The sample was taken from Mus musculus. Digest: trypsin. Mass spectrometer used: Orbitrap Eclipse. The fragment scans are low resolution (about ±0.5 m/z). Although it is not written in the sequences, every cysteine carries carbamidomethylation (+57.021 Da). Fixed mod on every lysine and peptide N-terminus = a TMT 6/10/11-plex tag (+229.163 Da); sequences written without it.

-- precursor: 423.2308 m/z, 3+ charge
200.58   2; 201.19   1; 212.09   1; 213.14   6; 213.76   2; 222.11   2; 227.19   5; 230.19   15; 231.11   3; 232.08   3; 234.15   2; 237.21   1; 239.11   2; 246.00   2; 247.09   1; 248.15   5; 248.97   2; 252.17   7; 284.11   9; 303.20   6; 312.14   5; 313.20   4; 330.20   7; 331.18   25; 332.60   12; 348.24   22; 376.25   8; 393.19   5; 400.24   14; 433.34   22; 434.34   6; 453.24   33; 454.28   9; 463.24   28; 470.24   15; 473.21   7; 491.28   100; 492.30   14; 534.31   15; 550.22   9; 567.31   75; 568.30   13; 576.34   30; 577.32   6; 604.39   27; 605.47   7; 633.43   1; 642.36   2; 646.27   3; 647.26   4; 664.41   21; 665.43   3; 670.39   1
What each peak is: y5^2 = 284.11, a1 = 303.20, y2 = 312.14, b1 = 331.18, y6^2 = 332.60, y4-NH3 = 453.24, y4-NH3 iso1 = 454.28, a2 = 463.24, y4 = 470.24, b2-H2O = 473.21, b2 = 491.28, b2 iso1 = 492.30, y5 = 567.31, y5 iso1 = 568.30, a3 = 576.34, b3 = 604.39, b3 iso1 = 605.47, y6 = 664.41, y6 iso1 = 665.43
Possible sequences:
1. TCLPPGTHR, 0.99
Mods: only the fixed ones | Formula: C51[13C]4H91N16[15N]O15S | Mass error: -0.0 ppm | Share of listed intensity explained: 69% | Bonds covered: 6 of 8 | Protein: Probable aminopeptidase NPEPL1 (Npepl1, Q6NSR8) | Position in protein: 101-109 | Protein's organism: Mus musculus | Order taken from the database: G6-T7, H8-R9